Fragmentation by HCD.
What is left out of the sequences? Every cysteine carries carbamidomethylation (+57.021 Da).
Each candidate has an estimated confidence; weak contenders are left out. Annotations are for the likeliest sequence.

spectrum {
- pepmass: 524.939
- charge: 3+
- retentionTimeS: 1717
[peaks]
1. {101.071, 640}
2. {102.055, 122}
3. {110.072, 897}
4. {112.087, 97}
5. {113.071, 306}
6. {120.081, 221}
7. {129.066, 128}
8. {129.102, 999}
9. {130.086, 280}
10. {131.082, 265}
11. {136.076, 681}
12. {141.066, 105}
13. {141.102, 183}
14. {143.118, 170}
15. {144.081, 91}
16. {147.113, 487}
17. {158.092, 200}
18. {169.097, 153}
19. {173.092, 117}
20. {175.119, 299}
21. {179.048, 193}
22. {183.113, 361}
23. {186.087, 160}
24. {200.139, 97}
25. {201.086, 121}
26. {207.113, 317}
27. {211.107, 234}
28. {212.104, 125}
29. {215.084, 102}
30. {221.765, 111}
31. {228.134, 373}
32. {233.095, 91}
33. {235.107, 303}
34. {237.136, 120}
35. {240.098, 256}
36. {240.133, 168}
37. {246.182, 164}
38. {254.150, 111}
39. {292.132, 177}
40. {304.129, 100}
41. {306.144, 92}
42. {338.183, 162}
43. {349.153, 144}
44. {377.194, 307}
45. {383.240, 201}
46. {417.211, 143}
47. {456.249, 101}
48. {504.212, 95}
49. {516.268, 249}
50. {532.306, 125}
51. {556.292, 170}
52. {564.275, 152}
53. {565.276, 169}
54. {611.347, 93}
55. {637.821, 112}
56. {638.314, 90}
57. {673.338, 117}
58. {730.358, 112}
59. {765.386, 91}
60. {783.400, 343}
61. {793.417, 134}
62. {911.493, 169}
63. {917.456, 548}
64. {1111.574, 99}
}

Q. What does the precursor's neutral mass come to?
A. It is 1571.795 Da, since (m/z − 1.00728) × 3 gives that value.

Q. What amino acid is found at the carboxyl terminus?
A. K = lysine.

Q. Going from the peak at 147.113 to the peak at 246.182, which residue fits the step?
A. The difference is 99.069, which corresponds to valine (V), residue mass 99.068.

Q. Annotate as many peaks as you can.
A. 129.102 -> y1-H2O | 110.072 -> imm H | 136.076 -> imm Y | 147.113 -> y1 | 228.134 -> b2 | 783.400 -> y7 | 130.086 -> y1-NH3 | 211.107 -> b2-NH3 | 383.240 -> y3 | 556.292 -> y10²⁺ | 911.493 -> y8 | 246.182 -> y2 | 349.153 -> NAY internal | 102.055 -> imm E | 673.338 -> y12²⁺ | 730.358 -> y13²⁺ | 637.821 -> y11²⁺ | 456.249 -> y8²⁺ | 1111.574 -> y10 | 200.139 -> a2 | 611.347 -> y5 | 306.144 -> AYA internal | 765.386 -> y7-H2O

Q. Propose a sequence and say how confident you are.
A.
* LNAYAEKGDIDHVK 99%